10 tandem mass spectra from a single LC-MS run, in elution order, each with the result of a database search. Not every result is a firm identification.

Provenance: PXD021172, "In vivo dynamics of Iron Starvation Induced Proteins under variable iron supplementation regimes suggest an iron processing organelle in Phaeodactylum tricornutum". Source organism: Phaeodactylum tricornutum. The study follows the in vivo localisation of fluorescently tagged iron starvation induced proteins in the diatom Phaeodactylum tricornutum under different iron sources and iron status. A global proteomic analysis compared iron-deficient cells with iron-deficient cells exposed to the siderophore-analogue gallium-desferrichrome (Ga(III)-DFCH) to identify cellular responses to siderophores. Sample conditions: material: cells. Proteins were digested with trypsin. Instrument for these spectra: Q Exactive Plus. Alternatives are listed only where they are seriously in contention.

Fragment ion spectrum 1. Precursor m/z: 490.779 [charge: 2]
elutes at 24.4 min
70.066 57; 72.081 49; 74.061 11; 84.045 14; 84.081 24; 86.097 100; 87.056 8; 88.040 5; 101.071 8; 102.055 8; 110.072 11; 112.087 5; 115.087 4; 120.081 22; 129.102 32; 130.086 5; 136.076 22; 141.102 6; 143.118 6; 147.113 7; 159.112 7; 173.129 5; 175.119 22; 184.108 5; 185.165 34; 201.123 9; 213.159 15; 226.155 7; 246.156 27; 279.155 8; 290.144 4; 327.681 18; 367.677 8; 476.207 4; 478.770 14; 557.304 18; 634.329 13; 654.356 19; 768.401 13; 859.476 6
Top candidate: LVNPPVDAR (99%)
Elemental formula: C43H73N13O13; Calculated monoisotopic mass: 979.5451 Da; Explained intensity: 60%; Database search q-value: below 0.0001; Neutral mass: 979.543 Da; Residues whose order the peaks leave open: L1-V2, P5-D7
Peak annotations: 70.066 is imm P, 72.081 is imm V, 86.097 is imm L/I, 87.056 is imm N, 88.040 is imm D, 112.087 is imm R-NH3, 175.119 is y1, 185.165 is a2, 213.159 is b2, 246.156 is y2, 279.155 is y5 2+, 327.681 is y6 2+, 557.304 is y5, 654.356 is y6, 768.401 is y7

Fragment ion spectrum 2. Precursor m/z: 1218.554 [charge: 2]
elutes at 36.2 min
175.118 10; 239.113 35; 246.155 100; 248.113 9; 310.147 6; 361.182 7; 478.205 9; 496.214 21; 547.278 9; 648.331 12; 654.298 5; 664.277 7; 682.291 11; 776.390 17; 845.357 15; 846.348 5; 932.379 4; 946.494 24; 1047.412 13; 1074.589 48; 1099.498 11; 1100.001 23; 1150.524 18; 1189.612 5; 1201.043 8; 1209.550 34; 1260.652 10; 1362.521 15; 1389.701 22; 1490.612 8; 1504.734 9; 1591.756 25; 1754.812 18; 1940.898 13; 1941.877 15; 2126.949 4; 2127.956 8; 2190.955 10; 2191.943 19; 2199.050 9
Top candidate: HTAGEWYSDEADKGIQTSVDAR (99%)
Elemental formula: C103H154N30O39; Calculated monoisotopic mass: 2435.0989 Da; Explained intensity: 90%; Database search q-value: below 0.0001; Neutral mass: 2435.093 Da; Residues whose order the peaks leave open: H1-T2, G4-E5, G14-I15, S18-V19
Peak annotations: 175.118 is y1, 239.113 is b2, 246.155 is y2, 310.147 is b3, 361.182 is y3, 478.205 is b5-H2O, 496.214 is b5, 547.278 is y5, 648.331 is y6, 654.298 is a6, 664.277 is b6-H2O, 682.291 is b6, 776.390 is y7, 845.357 is b7, 932.379 is b8, 946.494 is y9, 1047.412 is b9, 1074.589 is y10, 1099.498 is y20 2+, 1100.001 is y20 2+ 13C, 1189.612 is y11, 1209.550 is prec-H2O 2+, 1260.652 is y12, 1362.521 is b12, 1389.701 is y13, 1490.612 is b13, 1504.734 is y14, 1591.756 is y15, 1754.812 is y16, 1940.898 is y17, 2126.949 is y19, 2127.956 is y19 13C, 2190.955 is b20, 2191.943 is b20 13C

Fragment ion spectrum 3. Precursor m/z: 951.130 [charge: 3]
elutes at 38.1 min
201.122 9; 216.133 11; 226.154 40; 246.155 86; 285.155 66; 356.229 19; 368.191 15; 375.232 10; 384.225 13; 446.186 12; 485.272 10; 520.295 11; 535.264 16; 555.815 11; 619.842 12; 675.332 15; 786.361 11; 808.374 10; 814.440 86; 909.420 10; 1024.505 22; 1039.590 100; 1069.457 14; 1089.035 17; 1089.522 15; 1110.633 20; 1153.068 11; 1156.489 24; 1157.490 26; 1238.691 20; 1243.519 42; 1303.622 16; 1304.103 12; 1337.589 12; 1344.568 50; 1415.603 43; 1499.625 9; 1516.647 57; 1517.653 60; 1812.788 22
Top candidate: SKDDTKEGEEAFFEGAAPKPAVVSDAR (90%)
Elemental formula: C123H191N33O45; Calculated monoisotopic mass: 2850.3672 Da; Explained intensity: 50%; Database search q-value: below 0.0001; Neutral mass: 2850.368 Da; Residues whose order the peaks leave open: S1-K2, T5-K6, G8-F12, F13-E14, G15-A16, P18-K19, P20-V22, V23-D25, A26-R27
Peak annotations: 216.133 is b2, 226.154 is int(PK), 246.155 is y2, 446.186 is b4, 520.295 is y10 2+, 555.815 is y11 2+, 619.842 is y13 2+, 675.332 is b6, 786.361 is b7-H2O, 814.440 is y8, 1024.505 is y20 2+, 1039.590 is y10, 1089.035 is y21 2+, 1110.633 is y11, 1153.068 is b22 2+, 1238.691 is y13, 1303.622 is b25 2+, 1337.589 is b12, 1812.788 is b17

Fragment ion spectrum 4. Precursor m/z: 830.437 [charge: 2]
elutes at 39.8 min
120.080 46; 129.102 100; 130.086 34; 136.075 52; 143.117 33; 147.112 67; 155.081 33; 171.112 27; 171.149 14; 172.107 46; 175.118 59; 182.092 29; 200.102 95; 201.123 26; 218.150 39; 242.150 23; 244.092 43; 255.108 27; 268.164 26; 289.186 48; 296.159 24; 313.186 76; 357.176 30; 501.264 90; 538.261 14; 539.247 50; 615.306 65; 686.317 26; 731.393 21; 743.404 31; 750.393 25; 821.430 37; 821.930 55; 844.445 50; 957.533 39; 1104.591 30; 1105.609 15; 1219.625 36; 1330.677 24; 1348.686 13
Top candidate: QAIQDFLTKNPDAAK (99%)
Elemental formula: C73H118N20O24; Calculated monoisotopic mass: 1658.8628 Da; Explained intensity: 77%; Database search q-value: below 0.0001; Neutral mass: 1658.859 Da; Residues whose order the peaks leave open: Q1-A2, P11-D12
Peak annotations: 120.080 is imm F, 129.102 is y1-H2O, 130.086 is y1-NH3, 147.112 is y1, 172.107 is a2, 182.092 is b2-H2O, 200.102 is b2, 201.123 is y2-NH3, 218.150 is y2, 242.150 is int(IQ), 244.092 is int(QD), 289.186 is y3, 296.159 is b3-NH3, 313.186 is b3, 357.176 is int(IQD), 501.264 is y5, 538.261 is b5-H2O, 539.247 is b5-NH3, 615.306 is y6, 686.317 is b6-NH3, 743.404 is y7, 821.430 is prec-H2O 2+, 821.930 is prec-H2O 2+ 13C, 844.445 is y8, 957.533 is y9, 1104.591 is y10, 1219.625 is y11

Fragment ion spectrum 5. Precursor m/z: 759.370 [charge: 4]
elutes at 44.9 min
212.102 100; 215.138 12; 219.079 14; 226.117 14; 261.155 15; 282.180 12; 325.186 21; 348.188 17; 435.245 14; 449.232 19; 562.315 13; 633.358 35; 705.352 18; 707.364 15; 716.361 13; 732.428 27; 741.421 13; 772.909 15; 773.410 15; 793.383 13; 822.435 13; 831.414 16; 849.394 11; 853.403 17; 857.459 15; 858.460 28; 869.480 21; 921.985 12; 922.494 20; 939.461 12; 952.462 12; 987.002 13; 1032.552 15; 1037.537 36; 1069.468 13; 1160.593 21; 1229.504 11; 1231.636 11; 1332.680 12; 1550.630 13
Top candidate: SMPNINVYRPADTNETAGAYHVALTSNK (99%)
Elemental formula: C130H204N38O44S; Calculated monoisotopic mass: 3033.4614 Da; Explained intensity: 40%; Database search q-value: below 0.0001; Neutral mass: 3033.451 Da; Residues whose order the peaks leave open: S1-M2, P3-I5, V7-E15, G18-A19, N27-K28
Peak annotations: 219.079 is b2, 261.155 is y2, 325.186 is int(PNI), 348.188 is y3, 435.245 is y8 2+, 449.232 is y4, 562.315 is y5, 633.358 is y6, 732.428 is y7, 793.383 is y22 3+, 831.414 is y23 3+, 869.480 is y8, 939.461 is y26 3+, 1032.552 is y9, 1160.593 is y11, 1231.636 is y12, 1332.680 is y13

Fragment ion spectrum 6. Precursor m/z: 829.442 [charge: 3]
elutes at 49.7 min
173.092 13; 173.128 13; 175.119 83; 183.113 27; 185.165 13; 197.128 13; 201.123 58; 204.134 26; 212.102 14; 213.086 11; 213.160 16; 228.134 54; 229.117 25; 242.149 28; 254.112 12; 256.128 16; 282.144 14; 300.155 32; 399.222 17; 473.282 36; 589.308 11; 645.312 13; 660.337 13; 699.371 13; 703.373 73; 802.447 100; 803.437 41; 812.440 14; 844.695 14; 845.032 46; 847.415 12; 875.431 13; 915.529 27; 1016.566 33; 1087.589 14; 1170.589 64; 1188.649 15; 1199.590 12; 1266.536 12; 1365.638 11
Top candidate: EVAVVQKDDASGVTATLVTEGQLR (99%)
Elemental formula: C105H180N30O39; Calculated monoisotopic mass: 2485.3024 Da; Explained intensity: 62%; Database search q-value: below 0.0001; Neutral mass: 2485.304 Da; Residues whose order the peaks leave open: E1-V2, V5-G12, T19-E20, G21-L23
Peak annotations: 173.092 is int(TA), 175.119 is y1, 185.165 is int(LV-CO), 201.123 is a2, 213.160 is int(LV), 228.134 is int(VQ), 229.117 is b2, 242.149 is int(QL), 282.144 is b3-H2O, 300.155 is b3, 399.222 is b4, 473.282 is y4, 703.373 is y6, 802.447 is y7, 915.529 is y8, 1016.566 is y9, 1087.589 is y10, 1188.649 is y11, 1199.590 is b12

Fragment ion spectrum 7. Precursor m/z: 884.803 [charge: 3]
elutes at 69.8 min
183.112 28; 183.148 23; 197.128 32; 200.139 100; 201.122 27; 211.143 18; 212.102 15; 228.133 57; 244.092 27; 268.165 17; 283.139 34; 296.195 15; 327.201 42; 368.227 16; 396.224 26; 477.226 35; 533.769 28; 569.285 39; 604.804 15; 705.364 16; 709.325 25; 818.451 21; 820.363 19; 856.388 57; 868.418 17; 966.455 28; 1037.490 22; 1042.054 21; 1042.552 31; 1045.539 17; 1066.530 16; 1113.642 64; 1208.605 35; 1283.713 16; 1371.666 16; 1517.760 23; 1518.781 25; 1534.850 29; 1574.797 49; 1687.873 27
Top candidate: C(cam)LVQHMVTTADLGLPVVIYNVPGR (60%)
Neutral mass: 2651.387 Da
Peak annotations: 705.364 is y6, 818.451 is y7, 868.418 is b7, 1113.642 is y10

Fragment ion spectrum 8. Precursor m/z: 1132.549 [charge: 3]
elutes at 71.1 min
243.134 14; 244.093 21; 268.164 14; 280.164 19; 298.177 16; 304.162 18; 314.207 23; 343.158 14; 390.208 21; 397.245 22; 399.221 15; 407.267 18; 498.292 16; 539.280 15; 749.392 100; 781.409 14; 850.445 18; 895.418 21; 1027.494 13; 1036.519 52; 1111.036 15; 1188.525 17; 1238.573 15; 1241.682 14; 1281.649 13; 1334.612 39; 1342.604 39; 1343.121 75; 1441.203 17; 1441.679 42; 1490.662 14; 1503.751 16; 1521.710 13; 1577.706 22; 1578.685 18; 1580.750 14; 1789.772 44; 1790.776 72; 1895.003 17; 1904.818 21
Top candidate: TVLTTPVPLVNDLENPDSSHDDWTPYVNTR (90%)
Elemental formula: C149H227N39O52; Calculated monoisotopic mass: 3394.6317 Da; Explained intensity: 54%; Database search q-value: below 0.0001; Neutral mass: 3394.625 Da; Residues whose order the peaks leave open: T1-L3, T4-V7, P8-N15, P16-D17, S19-D22, P25-V27, N28-R30
Peak annotations: 280.164 is int(TPV-H2O), 298.177 is int(TPV), 314.207 is b3, 343.158 is int(NDL), 390.208 is y3, 397.245 is b4-H2O, 399.221 is int(TTPV), 407.267 is int(PVPL), 498.292 is b5-H2O, 539.280 is int(PLVND), 749.392 is y6, 850.445 is y7, 1036.519 is y8, 1342.604 is y23 2+, 1490.662 is y12, 1577.706 is y13, 1789.772 is y15, 1790.776 is y15 13C

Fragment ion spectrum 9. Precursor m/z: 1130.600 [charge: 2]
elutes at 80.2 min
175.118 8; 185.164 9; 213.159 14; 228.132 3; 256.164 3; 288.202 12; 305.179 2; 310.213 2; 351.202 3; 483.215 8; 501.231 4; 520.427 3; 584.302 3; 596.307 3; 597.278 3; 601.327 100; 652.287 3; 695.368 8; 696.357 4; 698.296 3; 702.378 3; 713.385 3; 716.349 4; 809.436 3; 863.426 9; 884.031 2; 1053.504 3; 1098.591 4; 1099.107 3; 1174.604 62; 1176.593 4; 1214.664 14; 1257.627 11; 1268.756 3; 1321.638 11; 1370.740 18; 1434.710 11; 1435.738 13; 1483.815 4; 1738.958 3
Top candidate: LVLDGNTILM(ox)PTIFDPSELR (99%)
Elemental formula: C101H166N24O32S; Calculated monoisotopic mass: 2259.1821 Da; Explained intensity: 70%; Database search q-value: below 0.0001; Neutral mass: 2259.185 Da; Residues whose order the peaks leave open: L1-V2, L3-T7, P11-I13, P16-E18
Peak annotations: 175.118 is y1, 185.164 is a2, 213.159 is b2, 288.202 is y2, 584.302 is y5-NH3, 601.327 is y5, 695.368 is b7-H2O, 696.357 is b7-NH3, 713.385 is b7, 716.349 is y6, 809.436 is b8-NH3, 863.426 is y7, 1098.591 is prec-CH4SO 2+, 1174.604 is y10, 1321.638 is y11, 1434.710 is y12, 1483.815 is y13-CH4SO

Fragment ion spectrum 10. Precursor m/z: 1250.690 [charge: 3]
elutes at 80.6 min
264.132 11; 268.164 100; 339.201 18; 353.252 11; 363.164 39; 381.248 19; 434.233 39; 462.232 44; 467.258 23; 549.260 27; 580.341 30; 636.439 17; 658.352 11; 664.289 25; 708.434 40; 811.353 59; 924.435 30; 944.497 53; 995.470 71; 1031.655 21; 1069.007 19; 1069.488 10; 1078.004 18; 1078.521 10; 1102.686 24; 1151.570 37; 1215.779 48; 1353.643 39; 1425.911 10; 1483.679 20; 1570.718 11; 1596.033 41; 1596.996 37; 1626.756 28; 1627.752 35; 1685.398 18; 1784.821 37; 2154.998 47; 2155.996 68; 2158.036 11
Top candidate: GLPIPAGIQLKPLIAIPTTAGTGSETTGVAIFDDTASR (90%)
Elemental formula: C167H277N43O54; Calculated monoisotopic mass: 3749.0251 Da; Explained intensity: 67%; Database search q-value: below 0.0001; Neutral mass: 3749.048 Da; Residues whose order the peaks leave open: G1-P3, P5-I16, P17-A20, G21-T22, G23-E25, G28-V29, T35-R38
Peak annotations: 268.164 is b3, 339.201 is int(IPAG), 353.252 is a4, 381.248 is b4, 434.233 is y4, 467.258 is int(PAGIQ), 549.260 is y5, 580.341 is int(PAGIQL), 664.289 is y6, 811.353 is y7, 924.435 is y8, 995.470 is y9, 1069.007 is y22-H2O 2+, 1069.488 is y22-NH3 2+, 1078.004 is y22 2+, 1151.570 is y11, 1353.643 is y13, 1596.033 is b16, 1626.756 is y16, 1627.752 is y16 13C, 1685.398 is y34 2+, 1784.821 is y18, 2154.998 is y22, 2155.996 is y22 13C